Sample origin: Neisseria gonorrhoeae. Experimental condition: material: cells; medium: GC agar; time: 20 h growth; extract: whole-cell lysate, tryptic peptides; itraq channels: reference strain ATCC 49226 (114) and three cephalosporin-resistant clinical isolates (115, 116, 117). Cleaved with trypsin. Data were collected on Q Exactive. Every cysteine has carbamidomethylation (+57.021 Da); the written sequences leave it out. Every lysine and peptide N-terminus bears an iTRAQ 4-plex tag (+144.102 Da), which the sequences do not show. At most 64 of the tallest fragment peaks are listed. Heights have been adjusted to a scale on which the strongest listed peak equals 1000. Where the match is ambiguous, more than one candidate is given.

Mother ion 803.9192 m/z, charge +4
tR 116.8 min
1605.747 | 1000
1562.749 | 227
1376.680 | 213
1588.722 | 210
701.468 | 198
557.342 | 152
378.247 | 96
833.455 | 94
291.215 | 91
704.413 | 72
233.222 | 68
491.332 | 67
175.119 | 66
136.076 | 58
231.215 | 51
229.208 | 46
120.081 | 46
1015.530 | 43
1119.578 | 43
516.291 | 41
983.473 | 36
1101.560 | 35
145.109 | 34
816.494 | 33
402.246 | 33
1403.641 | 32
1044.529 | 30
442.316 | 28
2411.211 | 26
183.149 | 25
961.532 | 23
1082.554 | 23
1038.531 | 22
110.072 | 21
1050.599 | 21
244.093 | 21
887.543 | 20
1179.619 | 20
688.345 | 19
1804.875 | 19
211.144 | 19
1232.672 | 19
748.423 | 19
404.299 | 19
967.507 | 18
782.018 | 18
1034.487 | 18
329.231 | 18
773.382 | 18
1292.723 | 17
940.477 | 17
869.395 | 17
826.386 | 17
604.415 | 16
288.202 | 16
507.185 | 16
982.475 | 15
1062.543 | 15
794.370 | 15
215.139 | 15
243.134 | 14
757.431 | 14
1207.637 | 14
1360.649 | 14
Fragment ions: 291.215 [y1]; 378.247 [y2]; 491.332 [y3]; 604.415 [y4]; 701.468 [y5]; 816.494 [y6]; 887.543 [y7]; 1050.599 [y8]; 1292.723 [y10]; 329.231 [b2]; 442.316 [b3]; 557.342 [b4]; 704.413 [b5]; 833.455 [b6]; 1119.578 [b9]; 1232.672 [b10]; 1101.560 [b9-H2O]; 1804.875 [b15-NH3]; 120.081 [imm F]; 136.076 [imm Y]; 145.109 [intact tag]
Candidates, best first:
- IALDFEQTGISMDQQVLEYADPLLSK, probability 0.99
Mods: only the fixed ones; Precursor error: -2.8 ppm; Intensity explained: 31%; Bond coverage: 16 of 25; Source protein: Type IV pilus biogenesis and competence protein PilQ (pilQ, P35819); Residues: 64-89